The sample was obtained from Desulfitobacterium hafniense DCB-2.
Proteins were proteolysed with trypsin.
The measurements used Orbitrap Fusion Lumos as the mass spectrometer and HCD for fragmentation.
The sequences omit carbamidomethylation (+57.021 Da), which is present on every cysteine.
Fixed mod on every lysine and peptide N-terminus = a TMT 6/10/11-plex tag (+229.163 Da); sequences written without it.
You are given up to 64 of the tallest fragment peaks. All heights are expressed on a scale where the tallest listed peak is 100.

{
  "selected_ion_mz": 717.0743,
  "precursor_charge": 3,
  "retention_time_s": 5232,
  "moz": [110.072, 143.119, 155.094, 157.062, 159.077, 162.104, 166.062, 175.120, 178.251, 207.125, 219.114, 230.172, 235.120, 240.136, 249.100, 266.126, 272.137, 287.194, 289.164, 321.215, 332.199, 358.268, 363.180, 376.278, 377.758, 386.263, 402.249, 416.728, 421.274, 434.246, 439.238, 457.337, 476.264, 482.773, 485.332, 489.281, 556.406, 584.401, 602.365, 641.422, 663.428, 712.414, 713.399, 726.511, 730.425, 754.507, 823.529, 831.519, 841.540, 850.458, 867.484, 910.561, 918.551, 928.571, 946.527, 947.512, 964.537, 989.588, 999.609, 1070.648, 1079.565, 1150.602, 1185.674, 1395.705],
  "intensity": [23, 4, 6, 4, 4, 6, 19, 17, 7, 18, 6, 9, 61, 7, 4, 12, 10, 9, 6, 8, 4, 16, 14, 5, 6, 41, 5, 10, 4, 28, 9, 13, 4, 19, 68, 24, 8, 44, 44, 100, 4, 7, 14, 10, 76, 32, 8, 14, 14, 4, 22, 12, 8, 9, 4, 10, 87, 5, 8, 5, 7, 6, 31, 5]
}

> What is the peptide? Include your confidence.
1. GVVVGLSSAADPHQLSLNR (near certain, 99%)

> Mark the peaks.
175.120 y1+ +R; 289.164 y2+ +N; 402.249 y3+ +L; 489.281 y4+ +S; 602.365 y5+ +L; 730.425 y6+ +Q; 867.484 y7+ +H; 434.246 y7++; 964.537 y8+ +P; 482.773 y8++; 1079.565 y9+ +D; 1150.602 y10+ +A; 1395.705 y13+ +SSA; 287.194 b1+ +G; 386.263 b2+ +V; 485.332 b3+ +V; 584.401 b4+ +V; 641.422 b5+ +G; 754.507 b6+ +L; 841.540 b7+ +S; 928.571 b8+ +S; 999.609 b9+ +A; 1070.648 b10+ +A; 1185.674 b11+ +D; 272.137 y2-NH3+; 712.414 y6-H2O+; 713.399 y6-NH3+; 850.458 y7-NH3+; 946.527 y8-H2O+; 947.512 y8-NH3+; 823.529 b7-H2O+; 910.561 b8-H2O+; 358.268 a2+; 457.337 a3+; 556.406 a4+; 726.511 a6+; 159.077 internal SA; 207.125 internal PH-CO; 235.120 internal PH; 266.126 internal HQ; 363.180 internal PHQ; 476.264 internal PHQL; 110.072 immonium H; 230.172 intact tag

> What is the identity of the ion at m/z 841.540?
The identity of the m/z 841.540 peak is b7+: the first 7 residues (GVVVGLS), charge 1+.

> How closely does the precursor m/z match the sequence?
The calculated m/z comes out at 717.0691, for an error of +7.3 ppm.